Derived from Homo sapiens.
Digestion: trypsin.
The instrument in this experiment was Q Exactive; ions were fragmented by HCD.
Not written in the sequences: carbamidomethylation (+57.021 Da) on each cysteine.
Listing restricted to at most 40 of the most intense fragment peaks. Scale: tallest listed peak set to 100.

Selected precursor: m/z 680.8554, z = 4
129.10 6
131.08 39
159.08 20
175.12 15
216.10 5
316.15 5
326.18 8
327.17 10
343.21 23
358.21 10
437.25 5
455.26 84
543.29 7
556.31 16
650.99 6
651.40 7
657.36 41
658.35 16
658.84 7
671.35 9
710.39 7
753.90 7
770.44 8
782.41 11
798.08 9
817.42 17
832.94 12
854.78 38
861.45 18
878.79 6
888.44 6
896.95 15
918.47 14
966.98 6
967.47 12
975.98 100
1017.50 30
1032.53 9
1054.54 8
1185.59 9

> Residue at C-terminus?
Residue: lysine (K).

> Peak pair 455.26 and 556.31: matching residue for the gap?
A difference of 101.05 is observed; it matches threonine (T), residue mass 101.05.

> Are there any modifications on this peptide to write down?
No modifications to list.

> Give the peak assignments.
y2(2+) +NK at 131.08, y3 +P at 358.21, y4 +P at 455.26, y5 +T at 556.31, y6 +T at 657.36, y7 +I at 770.44, y23(3+) at 798.08, y25(3+) +GI at 854.78, b2 +SA at 159.08, b3 +G at 216.10, b8 at 782.41, b14(2+) at 710.39, b15(2+) +S at 753.90, b17(2+) +GT at 832.94, b18(2+) +G at 861.45, b19(2+) +N at 918.47, b20(2+) +D at 975.98, b20(3+) at 650.99, b21(2+) +I at 1032.53, y1-H2O at 129.10, y4-H2O at 437.25, b20-H2O(2+) at 966.98, b20-NH3(2+) at 967.47

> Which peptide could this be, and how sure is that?
SAGIARPEEGRPVVSGTGNDITTPPNK
Match confidence: 99%

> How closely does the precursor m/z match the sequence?
We calculate m/z 680.8545, so the error is +1.3 ppm.